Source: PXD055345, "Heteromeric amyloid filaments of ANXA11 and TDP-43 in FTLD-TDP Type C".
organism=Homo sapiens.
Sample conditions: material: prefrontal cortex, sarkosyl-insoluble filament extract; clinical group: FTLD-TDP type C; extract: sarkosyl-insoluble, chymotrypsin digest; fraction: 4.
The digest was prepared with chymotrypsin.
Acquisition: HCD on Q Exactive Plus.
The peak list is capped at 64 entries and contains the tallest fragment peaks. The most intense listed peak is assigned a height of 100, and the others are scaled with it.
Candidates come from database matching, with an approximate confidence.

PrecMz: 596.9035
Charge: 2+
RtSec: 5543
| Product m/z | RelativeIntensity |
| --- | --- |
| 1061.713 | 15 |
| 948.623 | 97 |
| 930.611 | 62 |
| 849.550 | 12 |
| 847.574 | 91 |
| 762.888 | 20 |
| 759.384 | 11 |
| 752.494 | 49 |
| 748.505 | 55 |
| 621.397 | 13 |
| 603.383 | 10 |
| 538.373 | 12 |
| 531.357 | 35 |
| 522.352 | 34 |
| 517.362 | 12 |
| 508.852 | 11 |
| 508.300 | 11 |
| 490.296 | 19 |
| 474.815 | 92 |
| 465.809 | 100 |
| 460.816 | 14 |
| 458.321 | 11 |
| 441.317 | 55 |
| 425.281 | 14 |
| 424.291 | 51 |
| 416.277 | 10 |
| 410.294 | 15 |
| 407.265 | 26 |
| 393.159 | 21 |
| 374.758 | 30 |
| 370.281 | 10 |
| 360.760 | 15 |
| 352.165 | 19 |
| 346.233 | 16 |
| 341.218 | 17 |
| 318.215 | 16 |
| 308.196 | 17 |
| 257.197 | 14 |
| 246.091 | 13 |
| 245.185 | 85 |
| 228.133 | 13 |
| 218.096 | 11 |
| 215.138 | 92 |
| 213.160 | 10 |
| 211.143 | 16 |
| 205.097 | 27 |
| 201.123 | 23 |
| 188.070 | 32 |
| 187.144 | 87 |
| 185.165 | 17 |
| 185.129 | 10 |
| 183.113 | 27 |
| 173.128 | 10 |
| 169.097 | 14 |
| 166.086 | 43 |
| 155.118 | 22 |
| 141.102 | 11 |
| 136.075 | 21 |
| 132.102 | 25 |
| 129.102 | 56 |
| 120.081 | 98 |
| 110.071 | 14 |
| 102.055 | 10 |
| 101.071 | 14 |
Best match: KKLAPPLVTLL
P(correct): 0.99
Chemical formula: C58H105N13O13
Theoretical neutral mass: 1191.7955 Da
Precursor mass error: -2.5 ppm
Intensity explained: 68%
Backbone bonds with an ion: 9 of 10
Precursor neutral mass: 1191.792 Da
Residues whose order the peaks leave open: none
Peak assignments: 132.102 y1, 141.102 int. AP-CO, 169.097 int. AP, 173.128 int. VT-CO, 183.113 int. VT-H2O, 185.129 int. LA, 185.165 int. LV-CO, 187.144 int. TL-CO, 201.123 int. VT, 211.143 int. PL, 213.160 int. LV, 215.138 int. TL, 245.185 y2, 257.197 b2, 308.196 int. PPL, 318.215 b6 2+, 346.233 y3, 370.281 b3, 374.758 b7 2+, 407.265 int. PPLV, 424.291 b8 2+, 441.317 b4, 465.809 b9-H2O 2+, 474.815 b9 2+, 522.352 b10-H2O 2+, 531.357 b10 2+, 538.373 b5, 621.397 int. PPLVTL, 748.505 b7, 752.494 y7, 847.574 b8, 930.611 b9-H2O, 948.623 b9, 1061.713 b10